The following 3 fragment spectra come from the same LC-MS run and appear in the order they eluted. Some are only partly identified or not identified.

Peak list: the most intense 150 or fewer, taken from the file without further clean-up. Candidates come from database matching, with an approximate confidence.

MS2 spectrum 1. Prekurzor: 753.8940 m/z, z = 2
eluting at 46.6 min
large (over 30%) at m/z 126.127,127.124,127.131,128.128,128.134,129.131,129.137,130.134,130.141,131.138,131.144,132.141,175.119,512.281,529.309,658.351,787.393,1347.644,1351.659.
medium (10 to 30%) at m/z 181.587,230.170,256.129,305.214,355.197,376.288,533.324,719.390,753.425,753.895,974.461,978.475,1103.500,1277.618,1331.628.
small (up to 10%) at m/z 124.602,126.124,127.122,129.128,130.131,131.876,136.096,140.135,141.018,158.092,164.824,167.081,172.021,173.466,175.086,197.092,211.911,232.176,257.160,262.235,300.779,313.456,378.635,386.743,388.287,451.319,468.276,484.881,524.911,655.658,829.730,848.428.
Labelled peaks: y1 +R 175.119, y5 529.309, y6 +E 658.351, y7 +E 787.393, b2 +(+304.21)-VE 533.324, b4 +AD 719.390, b5 +E 848.428, y1-NH3 158.092, y2-NH3 257.160, y5-NH3 512.281, a1 376.288, int(PSA) 256.129, int(PSAV) 355.197, cleaved tag 305.214, reporter ion 126.124, reporter ion 126.127, reporter ion 127.122, reporter ion 127.124, reporter ion 127.131, reporter ion 128.128, reporter ion 128.134, reporter ion 129.128, reporter ion 129.131, reporter ion 129.137, reporter ion 130.131, reporter ion 130.134, reporter ion 130.141, reporter ion 131.138, reporter ion 131.144, reporter ion 132.141
Proposed sequence: (+304.21)-VEADEEPSAVR picked at isotope +1 [99%]
PTMs: a TMTpro tag on the N-terminus | Molecular formula: C57[13C]7H105N15[15N]2O24 | Bonds covered: 5 of 10 | Taxon: Mus musculus | Neutral mass: 1505.773 Da (M+1 peak) | Order not fixed by the main ion series: V1-E2, A3-D4, P7-V10

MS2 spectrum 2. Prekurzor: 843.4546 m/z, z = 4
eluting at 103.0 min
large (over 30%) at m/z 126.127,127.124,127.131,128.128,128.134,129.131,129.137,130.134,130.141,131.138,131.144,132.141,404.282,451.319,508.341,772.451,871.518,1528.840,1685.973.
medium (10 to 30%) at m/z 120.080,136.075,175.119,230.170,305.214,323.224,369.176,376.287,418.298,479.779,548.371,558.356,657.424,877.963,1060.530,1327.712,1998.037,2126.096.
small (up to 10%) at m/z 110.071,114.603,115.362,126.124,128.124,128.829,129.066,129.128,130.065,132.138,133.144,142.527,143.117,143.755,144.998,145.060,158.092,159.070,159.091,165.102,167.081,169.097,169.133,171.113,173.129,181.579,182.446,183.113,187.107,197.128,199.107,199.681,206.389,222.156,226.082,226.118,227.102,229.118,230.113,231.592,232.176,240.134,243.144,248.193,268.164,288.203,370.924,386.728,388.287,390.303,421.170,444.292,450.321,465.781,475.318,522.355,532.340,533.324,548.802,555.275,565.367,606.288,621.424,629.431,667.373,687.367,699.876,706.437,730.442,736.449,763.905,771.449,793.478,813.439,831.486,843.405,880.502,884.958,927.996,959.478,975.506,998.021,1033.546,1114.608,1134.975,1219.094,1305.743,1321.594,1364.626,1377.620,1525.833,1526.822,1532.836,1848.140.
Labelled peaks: -
Proposed sequence: no peptide assigned
Neutral mass: 3369.789 Da

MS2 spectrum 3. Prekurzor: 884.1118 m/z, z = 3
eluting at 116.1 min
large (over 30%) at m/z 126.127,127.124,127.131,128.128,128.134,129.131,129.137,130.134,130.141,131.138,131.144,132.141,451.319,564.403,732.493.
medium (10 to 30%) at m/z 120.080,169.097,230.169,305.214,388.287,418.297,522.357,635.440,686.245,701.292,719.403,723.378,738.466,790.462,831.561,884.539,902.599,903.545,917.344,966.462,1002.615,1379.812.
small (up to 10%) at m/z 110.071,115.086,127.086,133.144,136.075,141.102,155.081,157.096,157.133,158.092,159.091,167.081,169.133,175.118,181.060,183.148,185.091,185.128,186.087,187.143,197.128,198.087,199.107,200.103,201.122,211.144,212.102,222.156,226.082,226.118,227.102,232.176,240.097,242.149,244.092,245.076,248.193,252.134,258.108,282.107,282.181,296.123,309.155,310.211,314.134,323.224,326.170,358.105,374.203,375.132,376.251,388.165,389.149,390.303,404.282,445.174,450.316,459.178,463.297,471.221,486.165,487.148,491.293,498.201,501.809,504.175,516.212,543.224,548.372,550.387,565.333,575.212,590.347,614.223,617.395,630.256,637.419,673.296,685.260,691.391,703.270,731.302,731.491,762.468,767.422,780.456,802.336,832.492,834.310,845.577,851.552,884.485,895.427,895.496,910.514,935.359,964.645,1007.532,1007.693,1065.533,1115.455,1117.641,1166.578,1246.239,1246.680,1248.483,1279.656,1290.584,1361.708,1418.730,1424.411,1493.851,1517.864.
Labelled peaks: y1 +K(+304.21) 451.319, y2 +L 564.403, y3 +A 635.440, y4 +P 732.493, y5 +L 845.577, y6 +G 902.599, b2 +QD 244.092, b3 +M 375.132, b4 +E 504.175, b6 +QA 703.270, b7 +M 834.310, b8 +T 935.359, b11 +PSE 1248.483, b2-H2O 226.082, b3-NH3 358.105, b4-H2O 486.165, b4-NH3 487.148, b5-H2O 614.223, b6-H2O 685.260, b6-NH3 686.245, b8-H2O 917.344, int(ALG) 242.149, int(LPA) 282.181, int(PSE-H2O) 296.123, int(PSE) 314.134, int(MANA) 388.165, int(MEQ) 389.149, int(PSEM) 445.174, int(PSEMA) 516.212, int(PSEMAN) 630.256, cleaved tag 305.214, reporter ion 126.127, reporter ion 127.124, reporter ion 127.131, reporter ion 128.128, reporter ion 128.134, reporter ion 129.131, reporter ion 129.137, reporter ion 130.134, reporter ion 130.141, reporter ion 131.138, reporter ion 131.144, reporter ion 132.141, reporter ion 133.144
Proposed sequence: QDMEQAMTPSEMANALGLPALK(+304.21) [99%]
PTMs: a TMTpro tag on K22 | Molecular formula: C106[13C]7H189N27[15N]2O37S3 | Bonds covered: 13 of 21 | Taxon: Mus musculus | Neutral mass: 2649.314 Da | Order not fixed by the main ion series: Q1-D2, Q5-A6, P9-E11, M12-L16

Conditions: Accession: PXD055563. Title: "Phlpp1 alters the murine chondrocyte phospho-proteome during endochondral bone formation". The sample originates from Mus musculus. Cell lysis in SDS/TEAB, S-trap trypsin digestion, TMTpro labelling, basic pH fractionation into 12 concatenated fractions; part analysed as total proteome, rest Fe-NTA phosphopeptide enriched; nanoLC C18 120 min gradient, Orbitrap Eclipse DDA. The sample: material: chondrocytes; extract: total protein (unenriched); fraction: 04. The digest was prepared with trypsin.